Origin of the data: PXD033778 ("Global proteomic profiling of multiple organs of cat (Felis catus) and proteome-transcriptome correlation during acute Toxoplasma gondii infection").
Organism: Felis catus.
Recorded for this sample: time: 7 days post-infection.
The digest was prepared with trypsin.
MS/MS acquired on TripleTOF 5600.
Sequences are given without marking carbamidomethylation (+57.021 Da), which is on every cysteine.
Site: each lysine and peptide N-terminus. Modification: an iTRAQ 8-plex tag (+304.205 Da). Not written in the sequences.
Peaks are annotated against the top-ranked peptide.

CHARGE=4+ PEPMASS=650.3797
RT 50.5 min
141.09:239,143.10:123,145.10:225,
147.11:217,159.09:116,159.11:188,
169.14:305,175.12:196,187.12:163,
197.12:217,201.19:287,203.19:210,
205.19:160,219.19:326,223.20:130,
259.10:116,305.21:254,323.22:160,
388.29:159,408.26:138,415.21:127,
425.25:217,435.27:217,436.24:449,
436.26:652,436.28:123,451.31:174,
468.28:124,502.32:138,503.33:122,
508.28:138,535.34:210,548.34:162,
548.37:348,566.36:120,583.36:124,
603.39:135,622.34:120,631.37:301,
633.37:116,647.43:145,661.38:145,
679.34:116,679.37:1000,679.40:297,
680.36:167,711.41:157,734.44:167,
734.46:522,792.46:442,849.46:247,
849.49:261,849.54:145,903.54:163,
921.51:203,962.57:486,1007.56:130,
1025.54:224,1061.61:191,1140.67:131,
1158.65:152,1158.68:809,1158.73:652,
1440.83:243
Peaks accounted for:
y1	175.12
y3	435.27
y5	647.43
y6	734.46
y7	849.49
y7^2	425.25
y8	962.57
y10	1158.68
b1	436.26
b4	679.37
b5	792.46
b6	921.51
b8	1440.83
y10-H2O	1140.67
a1	408.26
Possible sequences:
- MVSGLESKPVLDSVLFLR (0.99)
Modified residues: only the fixed ones | Explained intensity: 37% | Bonds covered: 11 of 17 | Protein: Thromboxane-A synthase (TBXAS1, A0ABI7ZED7) | Residues: 112-129 | Taxon: Felis catus | Precursor neutral mass: 2597.490 Da | Order taken from the database: V2-G4, S7-K8, P9-V10, V14-L15, F16-L17